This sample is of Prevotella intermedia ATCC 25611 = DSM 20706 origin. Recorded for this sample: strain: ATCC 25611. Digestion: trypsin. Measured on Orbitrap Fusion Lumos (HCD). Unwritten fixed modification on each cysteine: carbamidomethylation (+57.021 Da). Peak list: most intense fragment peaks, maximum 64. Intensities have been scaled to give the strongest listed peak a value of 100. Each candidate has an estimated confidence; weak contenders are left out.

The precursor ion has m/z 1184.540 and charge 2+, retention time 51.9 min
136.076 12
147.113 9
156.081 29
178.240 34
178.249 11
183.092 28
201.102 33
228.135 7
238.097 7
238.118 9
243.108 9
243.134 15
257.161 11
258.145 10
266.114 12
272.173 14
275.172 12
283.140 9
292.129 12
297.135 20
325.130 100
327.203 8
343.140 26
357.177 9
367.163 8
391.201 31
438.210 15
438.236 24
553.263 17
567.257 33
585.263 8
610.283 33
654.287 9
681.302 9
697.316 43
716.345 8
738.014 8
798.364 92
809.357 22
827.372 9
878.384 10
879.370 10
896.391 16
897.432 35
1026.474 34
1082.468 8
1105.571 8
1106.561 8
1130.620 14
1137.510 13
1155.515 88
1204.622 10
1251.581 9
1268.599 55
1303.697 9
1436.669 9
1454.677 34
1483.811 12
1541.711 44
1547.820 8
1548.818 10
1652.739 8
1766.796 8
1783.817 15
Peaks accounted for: 147.113 [y1]; 275.172 [y2]; 438.236 [y3]; 553.263 [y4]; 610.283 [y5]; 697.316 [y6]; 798.364 [y7]; 897.432 [y8]; 1026.474 [y9]; 1155.515 [y10]; 1268.599 [y11]; 1454.677 [y12]; 1541.711 [y13]; 1783.817 [y15]; 343.140 [b2]; 585.263 [b4]; 827.372 [b6]; 257.161 [y2-H2O]; 258.145 [y2-NH3]; 1137.510 [y10-H2O]; 1251.581 [y11-NH3]; 1436.669 [y12-H2O]; 1652.739 [y14-NH3]; 1766.796 [y15-NH3]; 325.130 [b2-H2O]; 438.210 [b3-H2O]; 567.257 [b4-H2O]; 681.302 [b5-H2O]; 809.357 [b6-H2O]; 896.391 [b7-H2O]; 1082.468 [b8-H2O]; 201.102 [a1]; 228.135 [int. NL]; 243.108 [int. NQ]; 243.134 [int. LE]; 292.129 [int. YQ]; 357.177 [int. NLE]; 136.076 [immonium Y]
Proposed sequence: [+42.0106]-WNLENQSWIEEVTSGDYQK
Conf.: 85%
PTMs: acetylation on the N-terminus
Chemical formula: C105H150N26O37
Theoretical neutral mass: 2367.0655 Da
Bond coverage: 15 of 18
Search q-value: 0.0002
Order not fixed by the main ion series: W1-N2, L3-E4, N5-Q6